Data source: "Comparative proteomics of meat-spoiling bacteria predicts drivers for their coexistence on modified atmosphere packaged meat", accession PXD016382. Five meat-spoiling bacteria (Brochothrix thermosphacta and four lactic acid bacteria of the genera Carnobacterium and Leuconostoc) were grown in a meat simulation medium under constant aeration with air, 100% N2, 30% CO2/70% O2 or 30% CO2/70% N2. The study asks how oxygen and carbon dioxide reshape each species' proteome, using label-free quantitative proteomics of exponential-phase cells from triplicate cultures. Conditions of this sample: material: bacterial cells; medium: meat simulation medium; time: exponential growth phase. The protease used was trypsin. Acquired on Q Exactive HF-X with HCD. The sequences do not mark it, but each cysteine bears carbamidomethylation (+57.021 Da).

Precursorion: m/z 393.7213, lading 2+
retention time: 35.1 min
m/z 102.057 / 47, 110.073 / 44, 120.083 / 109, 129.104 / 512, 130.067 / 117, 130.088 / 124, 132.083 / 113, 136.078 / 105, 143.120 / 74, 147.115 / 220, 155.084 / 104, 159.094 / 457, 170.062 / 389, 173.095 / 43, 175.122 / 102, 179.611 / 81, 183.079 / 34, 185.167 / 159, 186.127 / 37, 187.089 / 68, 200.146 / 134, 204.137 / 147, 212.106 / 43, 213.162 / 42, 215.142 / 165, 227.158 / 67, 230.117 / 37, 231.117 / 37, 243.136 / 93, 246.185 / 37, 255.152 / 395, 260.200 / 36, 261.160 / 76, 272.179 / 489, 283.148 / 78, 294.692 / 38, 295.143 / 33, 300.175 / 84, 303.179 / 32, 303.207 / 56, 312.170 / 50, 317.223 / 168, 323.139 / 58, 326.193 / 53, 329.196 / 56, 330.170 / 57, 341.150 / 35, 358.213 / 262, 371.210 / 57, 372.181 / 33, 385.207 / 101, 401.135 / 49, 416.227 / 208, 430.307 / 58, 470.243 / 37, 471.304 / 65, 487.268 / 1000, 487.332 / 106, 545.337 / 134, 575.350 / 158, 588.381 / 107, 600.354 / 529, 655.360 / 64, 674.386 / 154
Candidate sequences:
#1 WLASGPR	99%
Modifications: none; Elemental formula: C36H55N11O9; Calculated monoisotopic mass: 785.4184 Da; Share of listed intensity explained: 41%; Backbone bonds with an ion: 5 of 6; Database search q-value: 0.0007; Protein's organism: Carnobacterium maltaromaticum; Residues the ladder does not order: G5-P6
Peak annotations: 159.094 W immonium, 175.122 y1, 255.152 y2-NH3, 272.179 a2, 300.175 b2, 312.170 y3-NH3, 329.196 y3, 371.210 b3, 385.207 precursor-NH3++, 416.227 y4, 470.243 y5-NH3, 487.268 y5, 600.354 y6